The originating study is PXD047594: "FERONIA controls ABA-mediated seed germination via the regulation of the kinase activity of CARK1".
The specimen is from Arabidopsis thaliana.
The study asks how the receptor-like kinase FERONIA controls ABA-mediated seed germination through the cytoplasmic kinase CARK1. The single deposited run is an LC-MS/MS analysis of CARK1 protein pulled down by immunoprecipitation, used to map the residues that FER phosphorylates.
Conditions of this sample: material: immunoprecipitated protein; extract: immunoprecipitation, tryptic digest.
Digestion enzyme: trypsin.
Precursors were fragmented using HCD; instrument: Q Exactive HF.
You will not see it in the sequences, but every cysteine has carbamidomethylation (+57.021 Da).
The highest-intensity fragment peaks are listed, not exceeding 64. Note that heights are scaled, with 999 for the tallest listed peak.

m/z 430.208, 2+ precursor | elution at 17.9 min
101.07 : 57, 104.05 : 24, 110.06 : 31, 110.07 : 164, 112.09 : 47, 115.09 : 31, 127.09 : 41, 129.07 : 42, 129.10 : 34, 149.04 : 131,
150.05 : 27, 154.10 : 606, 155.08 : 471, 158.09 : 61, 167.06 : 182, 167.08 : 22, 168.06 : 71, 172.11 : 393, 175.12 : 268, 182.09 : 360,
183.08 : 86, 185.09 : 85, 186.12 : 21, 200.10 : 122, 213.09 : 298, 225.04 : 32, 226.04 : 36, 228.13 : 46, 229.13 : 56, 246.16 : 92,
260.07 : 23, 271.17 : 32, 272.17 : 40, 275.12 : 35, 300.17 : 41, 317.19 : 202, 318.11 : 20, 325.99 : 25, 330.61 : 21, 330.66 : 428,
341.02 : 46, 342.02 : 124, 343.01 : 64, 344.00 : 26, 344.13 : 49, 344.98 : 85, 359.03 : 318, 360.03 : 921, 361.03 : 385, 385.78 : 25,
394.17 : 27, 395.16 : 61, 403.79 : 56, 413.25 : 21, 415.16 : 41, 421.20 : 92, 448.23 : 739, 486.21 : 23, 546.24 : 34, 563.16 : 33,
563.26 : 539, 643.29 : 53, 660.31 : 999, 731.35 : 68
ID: QAPDMAAR - 0.99
Modified residues: none; Chemical formula: C34H58N12O12S; Share of listed intensity explained: 55%; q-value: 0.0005; Residues the ladder does not order: none
Explained peaks:
101.07 : 57 [a1], 104.05 : 24 [immonium M], 110.06 : 31 [unassigned], 110.07 : 164 [unassigned], 112.09 : 47 [immonium R-NH3], 115.09 : 31 [unassigned], 127.09 : 41 [unassigned], 129.07 : 42 [unassigned], 129.10 : 34 [unassigned], 149.04 : 131 [unassigned],
150.05 : 27 [unassigned], 154.10 : 606 [unassigned], 155.08 : 471 [unassigned], 158.09 : 61 [y1-NH3], 167.06 : 182 [unassigned], 167.08 : 22 [unassigned], 168.06 : 71 [unassigned], 172.11 : 393 [a2], 175.12 : 268 [y1], 182.09 : 360 [b2-H2O],
183.08 : 86 [b2-NH3], 185.09 : 85 [int(PD-CO)], 186.12 : 21 [unassigned], 200.10 : 122 [b2], 213.09 : 298 [int(PD)], 225.04 : 32 [unassigned], 226.04 : 36 [unassigned], 228.13 : 46 [unassigned], 229.13 : 56 [y2-NH3], 246.16 : 92 [y2],
260.07 : 23 [unassigned], 271.17 : 32 [unassigned], 272.17 : 40 [unassigned], 275.12 : 35 [unassigned], 300.17 : 41 [y3-NH3], 317.19 : 202 [y3], 318.11 : 20 [int(DMA)], 325.99 : 25 [unassigned], 330.61 : 21 [unassigned], 330.66 : 428 [y6++],
341.02 : 46 [unassigned], 342.02 : 124 [unassigned], 343.01 : 64 [unassigned], 344.00 : 26 [unassigned], 344.13 : 49 [int(PDM)], 344.98 : 85 [unassigned], 359.03 : 318 [unassigned], 360.03 : 921 [unassigned], 361.03 : 385 [unassigned], 385.78 : 25 [unassigned],
394.17 : 27 [b4-H2O], 395.16 : 61 [b4-NH3], 403.79 : 56 [unassigned], 413.25 : 21 [unassigned], 415.16 : 41 [int(APDM)], 421.20 : 92 [prec-H2O++], 448.23 : 739 [y4], 486.21 : 23 [unassigned], 546.24 : 34 [y5-NH3], 563.16 : 33 [unassigned],
563.26 : 539 [y5], 643.29 : 53 [y6-NH3], 660.31 : 999 [y6], 731.35 : 68 [y7]